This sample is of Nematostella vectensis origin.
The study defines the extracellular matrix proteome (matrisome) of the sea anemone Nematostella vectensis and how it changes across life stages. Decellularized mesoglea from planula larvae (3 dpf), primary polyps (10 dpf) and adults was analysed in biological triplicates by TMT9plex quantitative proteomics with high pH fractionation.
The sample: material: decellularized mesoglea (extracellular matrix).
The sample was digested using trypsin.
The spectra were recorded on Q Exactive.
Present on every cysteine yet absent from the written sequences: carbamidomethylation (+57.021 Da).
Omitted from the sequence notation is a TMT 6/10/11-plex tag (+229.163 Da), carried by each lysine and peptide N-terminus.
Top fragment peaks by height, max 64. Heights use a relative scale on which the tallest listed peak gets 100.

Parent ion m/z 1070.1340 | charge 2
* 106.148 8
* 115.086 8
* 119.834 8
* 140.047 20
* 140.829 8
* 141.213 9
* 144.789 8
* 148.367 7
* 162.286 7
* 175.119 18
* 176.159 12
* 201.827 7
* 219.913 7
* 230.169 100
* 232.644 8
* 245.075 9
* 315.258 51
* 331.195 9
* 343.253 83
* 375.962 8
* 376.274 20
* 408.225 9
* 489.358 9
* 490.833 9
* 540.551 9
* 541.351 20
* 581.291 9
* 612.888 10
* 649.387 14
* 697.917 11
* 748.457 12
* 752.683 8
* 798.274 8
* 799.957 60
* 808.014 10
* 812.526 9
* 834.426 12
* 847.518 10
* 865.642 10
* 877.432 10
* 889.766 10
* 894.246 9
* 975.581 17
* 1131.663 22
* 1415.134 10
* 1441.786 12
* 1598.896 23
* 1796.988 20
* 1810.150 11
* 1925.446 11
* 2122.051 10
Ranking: {"IPTPPTTAGVQVVCLK": 0.99}
Molecular formula: C91[13C]8H169N21[15N]2O26S; Calculated mass: 2138.2539 Da; Mass error: -0.2 ppm; Matched intensity: 56%; Bond coverage: 9 of 15; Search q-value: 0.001; Organism: Nematostella vectensis; Residues whose order the peaks leave open: P2-T3, P4-A8, G9-V10
Interpreted peaks:
- whole tag, 230.169
- a1+, 315.258
- b1+, 343.253
- y1+, 376.274
- y2+, 489.358
- b3+, 541.351
- y3+, 649.387
- y4+, 748.457
- y13++, 799.957
- y5+, 847.518
- y6+, 975.581
- y8+, 1131.663
- y13+, 1598.896
- y15+, 1796.988